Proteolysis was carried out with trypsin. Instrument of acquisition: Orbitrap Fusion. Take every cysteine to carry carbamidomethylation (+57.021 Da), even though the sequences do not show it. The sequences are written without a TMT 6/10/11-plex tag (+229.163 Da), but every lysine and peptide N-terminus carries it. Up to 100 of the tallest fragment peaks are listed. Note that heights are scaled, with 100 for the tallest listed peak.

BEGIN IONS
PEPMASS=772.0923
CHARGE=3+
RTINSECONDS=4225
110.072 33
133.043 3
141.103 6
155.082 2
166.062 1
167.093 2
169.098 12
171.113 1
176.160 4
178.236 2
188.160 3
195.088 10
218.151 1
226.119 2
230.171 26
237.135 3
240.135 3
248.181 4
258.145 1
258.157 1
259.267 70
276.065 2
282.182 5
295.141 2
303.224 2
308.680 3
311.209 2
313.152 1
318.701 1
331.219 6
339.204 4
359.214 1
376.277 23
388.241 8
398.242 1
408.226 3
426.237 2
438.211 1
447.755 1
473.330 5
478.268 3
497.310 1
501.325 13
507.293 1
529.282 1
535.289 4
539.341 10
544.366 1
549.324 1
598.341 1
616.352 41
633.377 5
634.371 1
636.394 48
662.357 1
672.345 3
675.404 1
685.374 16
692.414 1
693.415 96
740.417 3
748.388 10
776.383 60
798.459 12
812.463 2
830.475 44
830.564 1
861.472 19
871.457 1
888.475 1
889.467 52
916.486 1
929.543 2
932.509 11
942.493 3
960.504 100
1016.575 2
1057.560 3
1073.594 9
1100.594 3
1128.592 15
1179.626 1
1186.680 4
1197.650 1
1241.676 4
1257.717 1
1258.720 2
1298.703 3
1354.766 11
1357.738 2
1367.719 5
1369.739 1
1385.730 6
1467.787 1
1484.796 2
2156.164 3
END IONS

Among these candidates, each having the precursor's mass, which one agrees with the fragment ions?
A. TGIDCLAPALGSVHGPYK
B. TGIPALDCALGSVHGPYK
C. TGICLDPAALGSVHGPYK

A fits best. Compare the matched b and y ions: 26 for A, 21 for B and 22 for C.

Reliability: 99%
Annotated peaks: 110.072: immonium H, 133.043: immonium C(cam), 141.103: int AP-CO, 155.082: int GP, 167.093: int HG-CO, 169.098: int AP, 171.113: int GI, 195.088: int HG, 230.171: cleaved tag, 237.135: int VH, 240.135: int APA, 258.145: int LGS, 276.065: int DC, 282.182: int LAP, 303.224: a(1), 318.701: y(3)²⁺, 331.219: b(1), 339.204: int PALG, 376.277: y(1), 388.241: b(2), 426.237: int PALGS, 473.330: a(3), 501.325: b(3), 539.341: y(2), 598.341: b(4)-H2O, 616.352: b(4), 636.394: y(3), 675.404: y(4)-H2O, 693.415: y(4), 748.388: a(5), 776.383: b(5), 830.475: y(5), 861.472: a(6), 871.457: b(6)-H2O, 888.475: b(16)²⁺, 889.467: b(6), 929.543: y(6), 932.509: a(7), 942.493: b(7)-H2O, 960.504: b(7), 1016.575: y(7), 1057.560: b(8), 1073.594: y(8), 1100.594: a(9), 1128.592: b(9), 1186.680: y(9), 1241.676: b(10), 1257.717: y(10), 1258.720: y(10) isotope, 1298.703: b(11), 1354.766: y(11), 1357.738: a(12), 1367.719: b(12)-H2O, 1385.730: b(12), 1484.796: b(13)